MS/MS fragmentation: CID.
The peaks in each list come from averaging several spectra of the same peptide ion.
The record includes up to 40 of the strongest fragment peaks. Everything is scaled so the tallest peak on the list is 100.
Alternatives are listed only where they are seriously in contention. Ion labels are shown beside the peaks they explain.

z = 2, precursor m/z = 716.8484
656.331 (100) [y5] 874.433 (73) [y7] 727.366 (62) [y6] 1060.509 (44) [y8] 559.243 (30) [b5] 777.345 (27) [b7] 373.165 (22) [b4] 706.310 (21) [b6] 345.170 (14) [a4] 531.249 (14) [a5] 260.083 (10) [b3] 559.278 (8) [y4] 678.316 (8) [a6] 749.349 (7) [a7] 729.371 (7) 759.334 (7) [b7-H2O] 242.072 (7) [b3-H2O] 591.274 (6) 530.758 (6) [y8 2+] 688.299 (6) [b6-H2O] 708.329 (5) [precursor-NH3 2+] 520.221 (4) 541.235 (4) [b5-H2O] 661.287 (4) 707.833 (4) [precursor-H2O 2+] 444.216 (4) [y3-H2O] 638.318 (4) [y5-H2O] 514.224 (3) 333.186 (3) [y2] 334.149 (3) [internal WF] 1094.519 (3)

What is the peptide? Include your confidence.
- DSGLWFAPPEWK (confidence 99%)

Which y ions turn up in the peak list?
y2, y4, y5, y6, y7 and y8.

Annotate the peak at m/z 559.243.
Peak at m/z 559.243, assigned b5: the first 5 residues (DSGLW), charge 1+.

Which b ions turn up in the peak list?
b3, b4, b5, b6 and b7.

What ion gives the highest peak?
The peak at m/z 656.331 belongs to y5, i.e. the last 5 residues (PPEWK), charge 1+.